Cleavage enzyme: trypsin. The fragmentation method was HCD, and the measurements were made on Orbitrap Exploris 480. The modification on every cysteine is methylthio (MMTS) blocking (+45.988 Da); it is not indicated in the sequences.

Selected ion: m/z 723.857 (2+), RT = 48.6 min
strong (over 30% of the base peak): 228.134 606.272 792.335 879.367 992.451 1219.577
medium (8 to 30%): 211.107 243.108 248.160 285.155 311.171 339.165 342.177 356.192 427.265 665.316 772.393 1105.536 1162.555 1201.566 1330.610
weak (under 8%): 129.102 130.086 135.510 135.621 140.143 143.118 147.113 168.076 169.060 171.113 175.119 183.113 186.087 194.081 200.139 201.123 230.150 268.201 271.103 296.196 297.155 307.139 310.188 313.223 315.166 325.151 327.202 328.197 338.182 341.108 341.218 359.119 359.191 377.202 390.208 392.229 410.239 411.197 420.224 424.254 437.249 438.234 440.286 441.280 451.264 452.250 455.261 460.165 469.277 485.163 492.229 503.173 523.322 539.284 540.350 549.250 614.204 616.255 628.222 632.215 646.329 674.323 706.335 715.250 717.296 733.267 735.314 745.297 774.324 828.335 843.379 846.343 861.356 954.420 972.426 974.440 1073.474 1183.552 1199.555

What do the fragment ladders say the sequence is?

In neutral form, the 2+ precursor at m/z 723.857 has a mass of 1445.699 Da.

y series (read from the C-terminus; start 19.018, water plus a proton):
y1 147.113: +128.095 = K
y2 248.160: +101.047 = T
y3 377.202: +129.042 = E
y4 492.229: +115.027 = D
y5 549.250: +57.021 = G
y6 606.272: +57.022 = G
y7 735.314: +129.042 = E
y8 792.335: +57.021 = G
y9 879.367: +87.032 = S
y10 992.451: +113.084 = L/I
y11 1105.536: +113.085 = L/I
y12 1162.555: +57.019 = G
y13 1219.577: +57.022 = G
Remaining mass between the last y ion and MH+: 227.13 = possibly A + R, or L/I + N, or Q + V (order not shown)

b ladder as read from the N-terminus, with a proton (1.007) as the base:
b2 228.134: +227.127 = possibly A + R, or L/I + N, or Q + V (order not shown)
b3 285.155: +57.021 = G
b4 342.177: +57.022 = G
b5 455.261: +113.084 = L/I
b? 1199.555: +744.294 = an open gap
What remains between the final b ion and the whole peptide (MH+, less water)? 229.14 = possibly K + T (order not shown)

Result: [227.127]GGLLSGEGGDETK, incomplete where a mass is shown. Read L as L or I.

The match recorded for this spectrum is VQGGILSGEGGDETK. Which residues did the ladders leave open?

227.127 Da is VQ, whose residues add up to 227.127.
The peptide's calculated mass is 1445.700 Da.

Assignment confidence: very high
Annotated peaks:
  147.113 y1
  248.160 y2
  377.202 y3
  492.229 y4
  549.250 y5
  606.272 y6
  735.314 y7
  792.335 y8
  879.367 y9
  992.451 y10
  1105.536 y11
  1162.555 y12
  1219.577 y13
  674.323 y14^2
  228.134 b2
  285.155 b3
  342.177 b4
  455.261 b5
  1199.555 b13
  129.102 y1-H2O
  130.086 y1-NH3
  230.150 y2-H2O
  359.191 y3-H2O
  774.324 y8-H2O
  861.356 y9-H2O
  974.440 y10-H2O
  1201.566 y13-H2O
  1330.610 y14-NH3
  665.316 y14-H2O^2
  211.107 b2-NH3
  325.151 b4-NH3
  437.249 b5-H2O
  438.234 b5-NH3
  200.139 a2
  427.265 a5
  143.118 int. GI-CO
  171.113 int. GI
  183.113 int. LS-H2O
  186.087 int. QG
  201.123 int. LS
  243.108 int. QGG
  341.218 int. GGIL
  356.192 int. QGGI
  359.119 int. EGGD